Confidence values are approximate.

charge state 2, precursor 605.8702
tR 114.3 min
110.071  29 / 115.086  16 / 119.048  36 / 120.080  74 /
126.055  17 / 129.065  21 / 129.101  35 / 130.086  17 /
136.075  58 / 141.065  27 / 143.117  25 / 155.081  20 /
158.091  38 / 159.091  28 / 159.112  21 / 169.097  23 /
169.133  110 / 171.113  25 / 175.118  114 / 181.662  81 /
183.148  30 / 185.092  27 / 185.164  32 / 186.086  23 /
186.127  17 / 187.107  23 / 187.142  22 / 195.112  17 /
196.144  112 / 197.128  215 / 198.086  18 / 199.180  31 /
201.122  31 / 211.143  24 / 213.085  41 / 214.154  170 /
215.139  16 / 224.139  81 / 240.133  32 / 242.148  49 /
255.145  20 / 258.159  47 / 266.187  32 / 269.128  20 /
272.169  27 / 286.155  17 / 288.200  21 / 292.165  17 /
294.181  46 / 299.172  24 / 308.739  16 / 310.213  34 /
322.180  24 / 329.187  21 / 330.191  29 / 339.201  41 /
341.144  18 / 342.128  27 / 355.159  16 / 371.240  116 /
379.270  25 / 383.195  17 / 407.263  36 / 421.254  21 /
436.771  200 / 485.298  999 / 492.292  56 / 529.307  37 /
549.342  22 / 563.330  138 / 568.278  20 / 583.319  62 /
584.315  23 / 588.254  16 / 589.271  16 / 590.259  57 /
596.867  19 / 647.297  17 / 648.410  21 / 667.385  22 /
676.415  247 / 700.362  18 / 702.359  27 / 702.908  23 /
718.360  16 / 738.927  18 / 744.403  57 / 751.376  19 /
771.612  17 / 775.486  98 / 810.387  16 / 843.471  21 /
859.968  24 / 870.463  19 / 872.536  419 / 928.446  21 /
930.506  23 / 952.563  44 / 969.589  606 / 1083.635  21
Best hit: QLPPVIAAVFR (0.99)
Theoretical neutral mass: 1209.7234 Da
Precursor error: +2.0 ppm
Share of listed intensity explained: 67%
Backbone bonds with an ion: 8 of 10
Protein match: Probable lipase LipE (lipE, P72041)
Species: Mycobacterium tuberculosis
Neutral mass: 1209.726 Da
Order not fixed by the main ion series: Q1-L2, V9-F10
Annotation: y1 +R = 175.118 | y3 +VF = 421.254 | y4 +A = 492.292 | y5 +A = 563.330 | y6 +I = 676.415 | y7 +V = 775.486 | y8 +P = 872.536 | y8^2 = 436.771 | y9 +P = 969.589 | y9^2 = 485.298 | b2 +QL = 242.148 | b3 +P = 339.201 | b6 +PVI = 648.410 | y1-NH3 = 158.091 | y9-NH3 = 952.563 | b2-H2O = 224.139 | b3-NH3 = 322.180 | a2 = 214.154 | precursor-H2O^2 = 596.867 | internal AV-CO = 143.117 | internal PV-CO = 169.133 | internal AV = 171.113 | internal LP-CO = 183.148 | internal PP = 195.112 | internal PV = 197.128 | internal LP = 211.143 | internal PPV = 294.181 | internal PVI = 310.213 | internal LPPV = 407.263 | internal PPVIAA = 549.342 | immonium F = 120.080

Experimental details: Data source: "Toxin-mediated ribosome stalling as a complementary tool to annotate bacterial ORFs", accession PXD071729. The sample analysed here came from Mycobacterium tuberculosis H37Rv. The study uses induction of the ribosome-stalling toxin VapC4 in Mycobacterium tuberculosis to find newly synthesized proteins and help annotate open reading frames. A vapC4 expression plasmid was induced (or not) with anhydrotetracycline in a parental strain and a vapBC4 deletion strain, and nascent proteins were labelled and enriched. Enzyme: trypsin. The data come from Orbitrap Eclipse.